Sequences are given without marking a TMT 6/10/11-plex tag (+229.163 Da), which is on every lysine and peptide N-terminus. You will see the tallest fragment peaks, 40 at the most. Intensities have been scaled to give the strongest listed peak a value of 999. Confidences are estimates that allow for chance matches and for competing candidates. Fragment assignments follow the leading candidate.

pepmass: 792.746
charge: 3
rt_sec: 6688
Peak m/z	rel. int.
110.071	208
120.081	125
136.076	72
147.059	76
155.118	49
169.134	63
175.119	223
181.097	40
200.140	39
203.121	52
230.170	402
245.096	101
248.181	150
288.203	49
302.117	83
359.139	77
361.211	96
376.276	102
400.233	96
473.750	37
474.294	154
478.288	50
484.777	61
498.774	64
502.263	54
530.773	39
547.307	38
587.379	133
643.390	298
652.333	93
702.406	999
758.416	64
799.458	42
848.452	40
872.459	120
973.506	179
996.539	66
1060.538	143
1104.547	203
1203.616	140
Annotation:
ion	m/z
y1	175.12
y2	288.20
y6	643.39
y7	758.42
y8	872.46
y9	973.51
y10	1104.55
y11	1203.62
b1	361.21
b2	474.29
b3	587.38
b4	702.41
b5	799.46
b8	1060.54
b8-CH4SO	996.54
internal PM(+15.99)	245.10
internal PM(+15.99)G	302.12
internal PM(+15.99)GG	359.14
cleaved tag	230.17
Plausible peptides:
* MLLDPM(+15.99)GGIVMTNDGNAILR, 0.99
PTMs: oxidation on M6 | Calculated monoisotopic mass: 2375.2214 Da | Matched intensity: 70% | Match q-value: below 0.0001 | Organism: Homo sapiens | Residues the ladder does not order: M6-G8, G15-I18

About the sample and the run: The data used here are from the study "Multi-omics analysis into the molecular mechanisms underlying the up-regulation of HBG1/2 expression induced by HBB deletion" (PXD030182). Sampled organism(s): Homo sapiens. Experimental condition: strain: HUDEP2; material: cells; mixed conditions: wild type and HBB knockout. Enzymatic digestion was performed using trypsin. Instrument and fragmentation method: LTQ Orbitrap, HCD.